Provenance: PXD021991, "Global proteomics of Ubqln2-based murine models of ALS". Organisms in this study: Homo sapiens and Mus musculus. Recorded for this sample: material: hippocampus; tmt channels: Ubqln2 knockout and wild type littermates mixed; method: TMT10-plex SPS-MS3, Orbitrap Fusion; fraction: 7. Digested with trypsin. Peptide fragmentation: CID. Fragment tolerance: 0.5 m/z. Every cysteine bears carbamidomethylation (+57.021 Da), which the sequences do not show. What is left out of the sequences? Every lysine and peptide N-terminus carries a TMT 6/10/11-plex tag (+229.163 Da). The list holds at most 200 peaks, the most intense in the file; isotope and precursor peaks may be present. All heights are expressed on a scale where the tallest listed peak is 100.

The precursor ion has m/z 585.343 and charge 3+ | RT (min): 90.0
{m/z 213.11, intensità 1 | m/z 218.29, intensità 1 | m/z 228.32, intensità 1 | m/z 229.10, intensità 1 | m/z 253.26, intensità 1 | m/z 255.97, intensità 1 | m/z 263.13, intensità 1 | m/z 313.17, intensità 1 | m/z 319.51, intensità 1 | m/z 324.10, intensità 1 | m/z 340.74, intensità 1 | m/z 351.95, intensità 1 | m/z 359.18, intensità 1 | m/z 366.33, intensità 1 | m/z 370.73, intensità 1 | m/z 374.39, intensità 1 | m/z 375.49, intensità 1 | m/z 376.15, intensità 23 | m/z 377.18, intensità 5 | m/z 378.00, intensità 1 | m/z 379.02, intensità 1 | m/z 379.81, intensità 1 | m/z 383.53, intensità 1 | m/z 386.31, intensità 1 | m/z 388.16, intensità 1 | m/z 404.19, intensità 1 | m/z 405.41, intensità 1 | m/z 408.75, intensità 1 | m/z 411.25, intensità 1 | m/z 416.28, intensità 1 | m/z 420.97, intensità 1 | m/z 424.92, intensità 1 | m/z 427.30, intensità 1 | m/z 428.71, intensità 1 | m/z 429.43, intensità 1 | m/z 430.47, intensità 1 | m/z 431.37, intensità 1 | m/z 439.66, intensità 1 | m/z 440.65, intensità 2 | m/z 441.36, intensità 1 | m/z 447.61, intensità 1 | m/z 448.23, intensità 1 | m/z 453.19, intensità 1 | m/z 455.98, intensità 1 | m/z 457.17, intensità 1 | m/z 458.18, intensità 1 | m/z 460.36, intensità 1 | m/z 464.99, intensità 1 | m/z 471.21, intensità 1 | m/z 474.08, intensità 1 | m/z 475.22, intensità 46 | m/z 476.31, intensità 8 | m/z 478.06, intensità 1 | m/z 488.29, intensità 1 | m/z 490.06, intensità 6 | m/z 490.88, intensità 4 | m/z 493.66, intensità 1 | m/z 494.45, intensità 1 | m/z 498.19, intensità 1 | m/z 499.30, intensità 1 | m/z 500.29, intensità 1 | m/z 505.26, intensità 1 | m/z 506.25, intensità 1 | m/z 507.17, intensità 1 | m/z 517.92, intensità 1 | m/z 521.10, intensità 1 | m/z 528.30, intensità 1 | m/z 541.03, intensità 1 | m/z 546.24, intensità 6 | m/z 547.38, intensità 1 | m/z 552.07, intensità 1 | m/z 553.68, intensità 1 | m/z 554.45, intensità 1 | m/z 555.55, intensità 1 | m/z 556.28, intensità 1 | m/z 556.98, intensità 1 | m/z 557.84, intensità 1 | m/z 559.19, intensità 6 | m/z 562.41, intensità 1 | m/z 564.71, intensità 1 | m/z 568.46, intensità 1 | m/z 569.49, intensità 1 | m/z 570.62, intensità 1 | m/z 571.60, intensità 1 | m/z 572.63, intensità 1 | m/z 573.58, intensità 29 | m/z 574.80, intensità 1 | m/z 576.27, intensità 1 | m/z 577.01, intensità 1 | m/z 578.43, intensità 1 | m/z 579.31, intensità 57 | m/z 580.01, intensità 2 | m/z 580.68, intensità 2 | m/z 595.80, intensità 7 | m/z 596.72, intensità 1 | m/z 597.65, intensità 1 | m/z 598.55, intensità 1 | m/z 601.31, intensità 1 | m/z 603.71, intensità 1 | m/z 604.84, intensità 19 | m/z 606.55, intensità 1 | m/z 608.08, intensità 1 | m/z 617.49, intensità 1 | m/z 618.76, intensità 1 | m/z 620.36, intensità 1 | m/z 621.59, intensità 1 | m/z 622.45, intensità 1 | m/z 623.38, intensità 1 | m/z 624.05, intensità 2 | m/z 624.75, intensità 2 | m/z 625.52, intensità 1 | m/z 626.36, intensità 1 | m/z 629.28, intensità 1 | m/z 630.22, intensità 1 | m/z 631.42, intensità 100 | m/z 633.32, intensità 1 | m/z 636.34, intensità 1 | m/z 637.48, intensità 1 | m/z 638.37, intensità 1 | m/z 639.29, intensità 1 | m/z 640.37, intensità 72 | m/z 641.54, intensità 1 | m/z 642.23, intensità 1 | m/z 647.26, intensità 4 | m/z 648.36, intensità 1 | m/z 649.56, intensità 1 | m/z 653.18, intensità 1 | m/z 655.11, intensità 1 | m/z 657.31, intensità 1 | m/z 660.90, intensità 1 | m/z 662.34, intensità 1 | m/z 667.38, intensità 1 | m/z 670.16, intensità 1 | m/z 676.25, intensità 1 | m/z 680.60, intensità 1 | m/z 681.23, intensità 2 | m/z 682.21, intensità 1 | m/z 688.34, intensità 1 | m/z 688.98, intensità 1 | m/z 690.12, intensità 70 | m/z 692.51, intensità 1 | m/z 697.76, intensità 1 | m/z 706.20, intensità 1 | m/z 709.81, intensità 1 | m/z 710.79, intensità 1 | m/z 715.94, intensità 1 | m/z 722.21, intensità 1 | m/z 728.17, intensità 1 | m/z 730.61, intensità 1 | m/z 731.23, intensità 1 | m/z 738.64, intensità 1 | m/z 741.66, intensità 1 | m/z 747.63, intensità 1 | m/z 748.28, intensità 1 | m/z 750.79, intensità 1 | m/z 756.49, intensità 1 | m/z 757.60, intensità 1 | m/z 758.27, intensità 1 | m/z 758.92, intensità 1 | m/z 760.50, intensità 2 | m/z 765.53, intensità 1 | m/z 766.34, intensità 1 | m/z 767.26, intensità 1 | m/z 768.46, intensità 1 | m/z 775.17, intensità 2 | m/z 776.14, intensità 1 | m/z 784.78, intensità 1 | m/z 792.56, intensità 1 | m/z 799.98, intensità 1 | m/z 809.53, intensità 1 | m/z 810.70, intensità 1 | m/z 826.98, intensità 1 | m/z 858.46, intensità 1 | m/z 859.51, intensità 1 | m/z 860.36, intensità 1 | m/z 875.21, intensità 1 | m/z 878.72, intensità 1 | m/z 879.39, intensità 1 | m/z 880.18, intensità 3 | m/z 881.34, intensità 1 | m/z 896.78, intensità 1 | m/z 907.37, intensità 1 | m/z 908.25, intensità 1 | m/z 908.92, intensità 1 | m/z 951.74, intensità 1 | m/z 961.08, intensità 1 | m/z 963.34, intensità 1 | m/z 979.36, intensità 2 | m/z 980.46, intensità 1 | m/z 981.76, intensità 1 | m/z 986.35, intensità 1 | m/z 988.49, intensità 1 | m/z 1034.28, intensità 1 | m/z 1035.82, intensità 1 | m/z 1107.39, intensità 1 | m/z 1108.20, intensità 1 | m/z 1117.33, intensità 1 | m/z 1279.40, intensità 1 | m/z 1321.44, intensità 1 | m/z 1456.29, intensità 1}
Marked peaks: 376.15 is y1; 377.18 is y1 isotope; 440.65 is b6++; 475.22 is y2; 476.31 is y2 isotope; 490.06 is b7++; 546.24 is y3; 547.38 is y3 isotope; 579.31 is parent-H2O+++; 595.80 is b9-H2O++; 604.84 is b9++; 631.42 is b10-H2O++; 640.37 is b10++; 647.26 is y4; 648.36 is y4 isotope; 690.12 is b11++; 880.18 is b6; 881.34 is b6 isotope; 979.36 is b7; 980.46 is b7 isotope
Proposed peptide: TEYSVAVQTAVK, probability 99%
PTMs: only the fixed ones | Intensity explained: 78% | Cleavages seen: 6 of 11 | Order taken from the database: T1-A6